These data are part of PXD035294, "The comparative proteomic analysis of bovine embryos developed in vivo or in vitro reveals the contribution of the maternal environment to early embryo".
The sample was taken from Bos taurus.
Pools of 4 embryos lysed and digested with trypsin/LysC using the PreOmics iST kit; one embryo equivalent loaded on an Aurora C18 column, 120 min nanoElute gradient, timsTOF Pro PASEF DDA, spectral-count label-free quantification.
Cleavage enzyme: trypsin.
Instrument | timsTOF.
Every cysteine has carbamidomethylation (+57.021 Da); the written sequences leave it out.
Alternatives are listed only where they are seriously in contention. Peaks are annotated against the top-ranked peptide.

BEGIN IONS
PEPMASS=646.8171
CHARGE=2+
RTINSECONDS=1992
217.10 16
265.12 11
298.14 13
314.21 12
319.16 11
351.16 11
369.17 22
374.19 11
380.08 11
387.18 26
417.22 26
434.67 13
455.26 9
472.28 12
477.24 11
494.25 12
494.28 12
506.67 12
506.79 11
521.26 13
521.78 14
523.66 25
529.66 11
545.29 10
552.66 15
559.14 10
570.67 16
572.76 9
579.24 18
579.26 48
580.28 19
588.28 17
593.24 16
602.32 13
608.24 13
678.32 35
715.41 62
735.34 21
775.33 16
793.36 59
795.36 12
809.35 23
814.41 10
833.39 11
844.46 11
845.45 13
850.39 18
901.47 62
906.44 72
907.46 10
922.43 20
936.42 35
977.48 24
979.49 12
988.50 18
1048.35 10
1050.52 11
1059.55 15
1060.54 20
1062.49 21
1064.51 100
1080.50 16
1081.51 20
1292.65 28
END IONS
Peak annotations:
mz,ion
579.26,y5
678.32,y6
793.36,y7
906.44,y8
977.48,y9
1064.51,y10
387.18,b4
298.14,b3-H2O
369.17,b4-H2O
Peptide candidates:
1. EVSALDVTEDSK, probability 99%
Mods: none | Molecular formula: C53H89N13O24 | Precursor error: +4.1 ppm | Bond coverage: 6 of 11 | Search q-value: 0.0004 | Source protein: AT-hook containing transcription factor 1 (AHCTF1, A0ABI0NZI5) | Protein's organism: Bos taurus | Residues whose order the peaks leave open: E1-V2, T8-K12
Probable co-eluting peptide: FSASGELGNGNIK/2 at m/z 647.33, with b6 579.24, y6 602.32, y7 715.41, y9 901.47, y10 988.50